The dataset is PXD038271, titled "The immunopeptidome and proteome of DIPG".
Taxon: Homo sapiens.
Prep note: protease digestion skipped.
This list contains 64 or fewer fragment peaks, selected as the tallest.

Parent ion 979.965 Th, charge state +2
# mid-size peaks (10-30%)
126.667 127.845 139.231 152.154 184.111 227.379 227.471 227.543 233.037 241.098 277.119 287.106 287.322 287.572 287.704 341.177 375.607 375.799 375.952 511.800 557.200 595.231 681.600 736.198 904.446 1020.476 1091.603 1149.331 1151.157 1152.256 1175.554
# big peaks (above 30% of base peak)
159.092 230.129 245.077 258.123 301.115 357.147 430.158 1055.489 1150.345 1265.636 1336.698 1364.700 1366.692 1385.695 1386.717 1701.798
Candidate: WASDNPLDRPLVGQDEF (fairly high)
Modifications: none
Chemical formula: C87H127N23O29
Explained intensity: 54%
Bonds covered: 6 of 16
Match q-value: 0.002
Taxon: Homo sapiens
Residues whose order the peaks leave open: W1-A2, S3-N5, P6-L7, D8-R9, P10-L11, G13-F17
Assigned peaks:
| m/z | ion |
|---|---|
| 595.231 | y5 |
| 904.446 | y8 |
| 1175.554 | y10 |
| 1385.695 | y12 |
| 1701.798 | y15 |
| 258.123 | b2 |
| 1055.489 | b9 |
| 1265.636 | b11 |
| 1364.700 | b12 |
| 277.119 | y2-H2O |
| 557.200 | b5-NH3 |
| 230.129 | a2 |
| 1336.698 | a12 |
| 245.077 | int(DE) |
| 301.115 | int(GQD) |
| 430.158 | int(GQDE) |
| 159.092 | immonium W |